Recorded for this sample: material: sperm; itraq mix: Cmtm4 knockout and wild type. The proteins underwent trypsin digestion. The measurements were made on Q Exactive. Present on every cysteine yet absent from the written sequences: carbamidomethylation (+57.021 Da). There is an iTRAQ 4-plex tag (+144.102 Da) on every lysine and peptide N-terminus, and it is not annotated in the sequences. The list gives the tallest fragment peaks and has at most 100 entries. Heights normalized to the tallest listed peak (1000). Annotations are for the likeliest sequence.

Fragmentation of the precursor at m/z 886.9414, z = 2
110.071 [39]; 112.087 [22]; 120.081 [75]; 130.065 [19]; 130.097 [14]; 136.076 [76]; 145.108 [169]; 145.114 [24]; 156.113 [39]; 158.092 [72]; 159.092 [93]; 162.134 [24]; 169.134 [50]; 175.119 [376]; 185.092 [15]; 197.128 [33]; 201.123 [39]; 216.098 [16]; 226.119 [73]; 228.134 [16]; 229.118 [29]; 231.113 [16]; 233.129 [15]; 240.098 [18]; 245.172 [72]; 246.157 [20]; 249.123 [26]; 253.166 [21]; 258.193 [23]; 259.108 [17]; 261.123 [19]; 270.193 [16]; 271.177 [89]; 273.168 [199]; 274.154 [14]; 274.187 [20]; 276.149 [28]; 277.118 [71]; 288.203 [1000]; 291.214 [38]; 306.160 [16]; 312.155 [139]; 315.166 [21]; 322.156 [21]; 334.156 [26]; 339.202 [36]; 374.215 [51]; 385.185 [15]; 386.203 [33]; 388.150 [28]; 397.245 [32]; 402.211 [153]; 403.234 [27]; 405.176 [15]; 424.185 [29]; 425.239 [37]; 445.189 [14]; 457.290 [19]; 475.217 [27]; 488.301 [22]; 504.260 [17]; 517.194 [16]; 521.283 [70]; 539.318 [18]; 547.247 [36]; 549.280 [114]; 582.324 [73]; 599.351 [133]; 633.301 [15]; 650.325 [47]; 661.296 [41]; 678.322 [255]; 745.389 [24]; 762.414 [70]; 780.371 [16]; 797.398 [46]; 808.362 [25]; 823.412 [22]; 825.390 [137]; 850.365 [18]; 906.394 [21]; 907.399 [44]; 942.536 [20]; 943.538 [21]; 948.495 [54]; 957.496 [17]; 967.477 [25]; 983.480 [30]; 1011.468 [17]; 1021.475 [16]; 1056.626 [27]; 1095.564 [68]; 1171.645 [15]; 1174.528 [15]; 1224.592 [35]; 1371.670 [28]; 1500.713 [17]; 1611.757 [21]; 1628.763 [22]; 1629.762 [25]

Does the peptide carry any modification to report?
No, none to report.

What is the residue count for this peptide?
A total of 12 residues.

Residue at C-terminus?
Arginine, written R.

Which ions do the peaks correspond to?
175.119 y1+ +R | 288.203 y2+ +L | 403.234 y3+ +D | 599.351 y5+ +PV | 762.414 y6+ +Y | 948.495 y7+ +W | 1095.564 y8+ +F | 1371.670 y10+ +FE | 1500.713 y11+ +E | 273.168 b1+ +Q | 402.211 b2+ +E | 549.280 b3+ +F | 678.322 b4+ +E | 825.390 b5+ +F | 1011.468 b6+ +W | 1174.528 b7+ +Y | 158.092 y1-NH3+ | 270.193 y2-H2O+ | 271.177 y2-NH3+ | 386.203 y3-NH3+ | 582.324 y5-NH3+ | 745.389 y6-NH3+ | 385.185 b2-NH3+ | 661.296 b4-NH3+ | 808.362 b5-NH3+ | 245.172 a1+ | 374.215 a2+ | 521.283 a3+ | 650.325 a4+ | 797.398 a5+ | 983.480 a6+ | 169.134 int(PV-CO) | 197.128 int(PV) | 201.123 int(DL-CO) | 229.118 int(DL) | 233.129 int(YP-CO) | 249.123 int(EF-CO) | 259.108 int(EF-H2O) | 261.123 int(YP) | 277.118 int(EF) | 306.160 int(FW-CO) | 312.155 int(PVD) | 334.156 int(FW) | 424.185 int(FEF) | 425.239 int(PVDL) | 475.217 int(YPVD) | 112.087 imm. R-NH3 | 120.081 imm. F | 136.076 imm. Y | 159.092 imm. W | 145.108 intact tag

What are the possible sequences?
QEFEFWYPVDLR
Confidence in the match: very strong, 99%

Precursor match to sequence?
The expected m/z is 886.9419, making the error -0.5 ppm.

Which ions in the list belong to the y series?
y1, y2, y3, y5, y6, y7, y8, y10 and y11.